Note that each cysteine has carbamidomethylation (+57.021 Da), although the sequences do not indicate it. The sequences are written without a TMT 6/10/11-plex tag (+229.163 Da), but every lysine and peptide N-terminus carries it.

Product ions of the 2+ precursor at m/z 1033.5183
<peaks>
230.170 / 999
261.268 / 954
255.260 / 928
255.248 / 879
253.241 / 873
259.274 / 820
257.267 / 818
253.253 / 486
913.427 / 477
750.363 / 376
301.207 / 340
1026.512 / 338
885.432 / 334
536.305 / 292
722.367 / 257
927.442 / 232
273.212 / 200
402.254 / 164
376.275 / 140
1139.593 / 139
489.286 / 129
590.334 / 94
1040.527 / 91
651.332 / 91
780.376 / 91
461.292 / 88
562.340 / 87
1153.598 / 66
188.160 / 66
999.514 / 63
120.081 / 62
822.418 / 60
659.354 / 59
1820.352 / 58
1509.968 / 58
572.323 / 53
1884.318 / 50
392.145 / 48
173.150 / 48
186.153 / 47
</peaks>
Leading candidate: ATSTCYLIFEDCK
Reliability: very strong
Chemical formula: C85[13C]8H146N18[15N]2O28S2
Calculated monoisotopic mass: 2065.0266 Da
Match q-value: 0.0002
Observed mass: 2065.022 Da
Assignments: 376.275 [y1]; 536.305 [y2]; 651.332 [y3]; 780.376 [y4]; 927.442 [y5]; 1040.527 [y6]; 301.207 [b1]; 402.254 [b2]; 489.286 [b3]; 590.334 [b4]; 750.363 [b5]; 913.427 [b6]; 1026.512 [b7]; 1139.593 [b8]; 572.323 [b4-H2O]; 273.212 [a1]; 461.292 [a3]; 562.340 [a4]; 722.367 [a5]; 885.432 [a6]; 392.145 [int FED]; 120.081 [F immonium]; 230.170 [cleaved tag]

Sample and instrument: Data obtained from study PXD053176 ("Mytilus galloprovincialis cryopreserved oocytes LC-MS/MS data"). The sample is from Mytilus galloprovincialis. Sample details: material: oocytes; multiplexed conditions: seawater control, DMSO 1.5 M, ethylene glycol 1.5 M, each cryoprotectant with flash freezing or monitored slow freezing; fraction: 5. Enzymatic digestion was performed using trypsin. MS used: LTQ Orbitrap Elite.